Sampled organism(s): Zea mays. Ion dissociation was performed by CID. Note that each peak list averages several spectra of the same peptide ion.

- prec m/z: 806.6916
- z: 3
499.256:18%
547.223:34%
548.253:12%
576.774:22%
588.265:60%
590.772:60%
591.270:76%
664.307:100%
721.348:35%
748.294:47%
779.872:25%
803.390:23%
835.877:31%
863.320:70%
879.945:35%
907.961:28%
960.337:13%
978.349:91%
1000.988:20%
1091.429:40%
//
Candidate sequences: {"VHHNMAITEFFLDDC(+57.02)PDSNR": "90%"}
Chemical formula: C103H152N30O34S2 | Calculated monoisotopic mass: 2417.0529 Da | Explained intensity: 73% | Residues the ladder does not order: V1-I7, T8-F10, P16-R20
Peak identities: [(588.265, "y5"), (590.772, "b10++"), (591.270, "b10++ iso1"), (664.307, "b11++"), (748.294, "y6"), (803.390, "b7"), (835.877, "b14++"), (863.320, "y7"), (960.337, "y8-H2O"), (978.349, "y8"), (1091.429, "y9")]